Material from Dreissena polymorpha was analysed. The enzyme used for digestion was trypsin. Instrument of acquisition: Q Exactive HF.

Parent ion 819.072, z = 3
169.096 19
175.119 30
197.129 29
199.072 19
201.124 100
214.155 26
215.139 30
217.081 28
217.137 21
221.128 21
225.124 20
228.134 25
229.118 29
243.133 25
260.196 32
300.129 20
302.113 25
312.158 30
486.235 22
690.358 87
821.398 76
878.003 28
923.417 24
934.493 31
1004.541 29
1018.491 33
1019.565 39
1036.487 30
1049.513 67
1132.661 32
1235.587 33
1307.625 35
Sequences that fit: {"TDKFGDATSIIAWDLMGNQMIK": "90%"}
PTMs: none
Molecular formula: C108H171N27O34S2
Monoisotopic mass: 2454.1923 Da
Share of listed intensity explained: 60%
Bonds covered: 9 of 21
Neutral mass: 2454.194 Da
Order not fixed by the main ion series: T1-D2, K3-S9, I11-A12, G17-M20, I21-K22
Identified fragments:
ion	m/z
b2-H2O	199.072
internal SI	201.124
b2	217.081
internal DL	229.118
y2	260.196
internal GNQ	300.129
internal WD	302.113
internal IAWD	486.235
y6	690.358
y7	821.398
b9	923.417
y8	934.493
b10-H2O	1018.491
b10	1036.487
y9	1049.513
y10	1235.587